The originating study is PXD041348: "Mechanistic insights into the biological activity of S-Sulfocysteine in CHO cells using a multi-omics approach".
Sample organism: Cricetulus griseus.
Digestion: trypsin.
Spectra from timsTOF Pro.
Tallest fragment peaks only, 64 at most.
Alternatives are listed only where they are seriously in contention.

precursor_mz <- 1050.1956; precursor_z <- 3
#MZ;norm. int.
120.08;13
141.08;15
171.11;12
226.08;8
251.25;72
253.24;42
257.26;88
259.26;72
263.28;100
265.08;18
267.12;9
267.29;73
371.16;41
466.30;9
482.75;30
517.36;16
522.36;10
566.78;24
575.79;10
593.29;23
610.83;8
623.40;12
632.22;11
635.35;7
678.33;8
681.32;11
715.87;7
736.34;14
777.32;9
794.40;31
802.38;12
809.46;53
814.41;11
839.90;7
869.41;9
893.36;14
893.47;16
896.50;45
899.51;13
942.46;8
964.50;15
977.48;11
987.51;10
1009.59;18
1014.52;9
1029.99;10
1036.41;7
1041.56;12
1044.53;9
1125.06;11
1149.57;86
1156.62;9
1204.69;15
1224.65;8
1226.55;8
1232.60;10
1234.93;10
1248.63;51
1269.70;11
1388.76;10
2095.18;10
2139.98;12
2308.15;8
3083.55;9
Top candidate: (+304.21)-AESSDVANAVLDGADC(+57.02)IM(+15.99)LSGETAK(+304.21) - 90%
Formula: C118[13C]14H220N30[15N]4O49S2; Intensity explained: 28%; Order not fixed by the main ion series: A1-D5, V6-A7, N8-A9, L11-C16, G21-E22, A24-K25
Peak annotations:
522.36 y2
623.40 y3
635.35 y9(2+)
794.40 b5
809.46 y5
896.50 y6
942.46 y15-NH3(2+)
964.50 b7
1009.59 y7
1044.53 precursor-NH3(3+)
1149.57 b9
1156.62 y8
1248.63 b10
1269.70 y9
2139.98 b18